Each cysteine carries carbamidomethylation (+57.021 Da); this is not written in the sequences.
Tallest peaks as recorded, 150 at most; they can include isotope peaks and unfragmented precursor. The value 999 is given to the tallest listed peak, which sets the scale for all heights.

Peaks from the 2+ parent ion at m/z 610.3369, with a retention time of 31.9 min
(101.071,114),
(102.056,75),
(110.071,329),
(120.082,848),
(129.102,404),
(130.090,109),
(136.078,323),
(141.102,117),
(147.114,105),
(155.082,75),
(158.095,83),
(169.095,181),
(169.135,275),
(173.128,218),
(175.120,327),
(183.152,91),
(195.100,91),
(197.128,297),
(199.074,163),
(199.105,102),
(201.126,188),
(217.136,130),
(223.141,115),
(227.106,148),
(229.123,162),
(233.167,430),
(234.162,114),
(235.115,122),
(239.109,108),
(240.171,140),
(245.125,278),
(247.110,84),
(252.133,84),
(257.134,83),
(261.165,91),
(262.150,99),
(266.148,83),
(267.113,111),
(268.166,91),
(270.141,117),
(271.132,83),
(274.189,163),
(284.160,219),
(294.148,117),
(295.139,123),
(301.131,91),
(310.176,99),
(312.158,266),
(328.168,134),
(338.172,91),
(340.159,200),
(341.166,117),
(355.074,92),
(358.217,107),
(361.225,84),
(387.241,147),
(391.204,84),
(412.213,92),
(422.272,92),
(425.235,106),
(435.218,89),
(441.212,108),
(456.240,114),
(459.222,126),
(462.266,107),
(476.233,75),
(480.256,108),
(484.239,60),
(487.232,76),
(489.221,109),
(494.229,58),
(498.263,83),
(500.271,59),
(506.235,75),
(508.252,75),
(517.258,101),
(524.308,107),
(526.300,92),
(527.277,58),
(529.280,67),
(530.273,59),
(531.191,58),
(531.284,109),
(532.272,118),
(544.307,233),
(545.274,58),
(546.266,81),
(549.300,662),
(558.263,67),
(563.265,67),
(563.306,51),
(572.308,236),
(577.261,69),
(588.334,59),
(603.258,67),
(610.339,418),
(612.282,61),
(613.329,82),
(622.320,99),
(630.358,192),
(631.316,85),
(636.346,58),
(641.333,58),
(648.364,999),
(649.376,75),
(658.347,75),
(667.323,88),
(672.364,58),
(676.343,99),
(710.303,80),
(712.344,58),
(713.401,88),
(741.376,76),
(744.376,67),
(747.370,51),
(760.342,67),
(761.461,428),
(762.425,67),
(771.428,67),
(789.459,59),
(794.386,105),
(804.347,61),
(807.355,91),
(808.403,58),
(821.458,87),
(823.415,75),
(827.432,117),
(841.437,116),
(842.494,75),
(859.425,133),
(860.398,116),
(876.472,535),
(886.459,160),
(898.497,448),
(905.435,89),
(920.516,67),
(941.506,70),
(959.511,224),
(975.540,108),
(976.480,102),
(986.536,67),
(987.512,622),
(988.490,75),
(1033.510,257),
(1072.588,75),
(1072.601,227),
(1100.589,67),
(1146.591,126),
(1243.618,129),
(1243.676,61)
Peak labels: 147.114 is y1 +K, 435.218 is y4 +NSS, 563.265 is y5 +Q, 876.472 is y8 +SIL, 975.540 is y9 +V, 1072.601 is y10 +P, 245.125 is b2 +FP, 544.307 is b5 +VSI, 986.536 is b9, 129.102 is y1-H2O, 545.274 is y5-H2O, 658.347 is y6-H2O, 771.428 is y7-H2O, 526.300 is b5-H2O, 217.136 is a2, 101.071 is imm. Q, 120.082 is imm. F
Call: FPVSILQNSSK
Confidence in the match: 90%
Other possibilities: none
Modifications: none
Elemental formula: C55H90N14O17
Calculated mass: 1218.6608 Da
Source protein: Dynein axonemal heavy chain 1 (DNAH1, G1SU35)

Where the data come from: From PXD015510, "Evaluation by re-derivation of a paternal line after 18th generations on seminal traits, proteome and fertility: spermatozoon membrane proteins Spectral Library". The sample derives from Oryctolagus cuniculus cuniculus. Sample details: strain: paternal line R; material: spermatozoa. Peptides were generated by digestion with trypsin. The experiment used TripleTOF 5600 as its mass spectrometer.